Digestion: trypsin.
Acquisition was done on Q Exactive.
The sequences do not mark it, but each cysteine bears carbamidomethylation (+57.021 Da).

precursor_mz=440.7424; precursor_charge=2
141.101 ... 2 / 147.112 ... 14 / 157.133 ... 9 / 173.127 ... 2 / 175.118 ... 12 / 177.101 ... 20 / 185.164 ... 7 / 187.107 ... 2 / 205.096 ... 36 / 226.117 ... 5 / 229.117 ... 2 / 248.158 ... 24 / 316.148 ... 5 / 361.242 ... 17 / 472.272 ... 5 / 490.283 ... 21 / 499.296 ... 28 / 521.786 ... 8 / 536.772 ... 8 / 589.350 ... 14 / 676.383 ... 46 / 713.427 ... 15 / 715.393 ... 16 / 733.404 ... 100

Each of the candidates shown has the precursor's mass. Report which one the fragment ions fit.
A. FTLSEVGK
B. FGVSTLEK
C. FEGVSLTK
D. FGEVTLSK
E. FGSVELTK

E; FGSVELTK.

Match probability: 99%
Matched peaks: 147.112 [y1], 177.101 [a2], 187.107 [internal SV], 205.096 [b2], 229.117 [internal VE], 248.158 [y2], 316.148 [internal SVE], 361.242 [y3], 472.272 [y4-H2O], 490.283 [y4], 589.350 [y5], 676.383 [y6], 715.393 [y7-H2O], 733.404 [y7]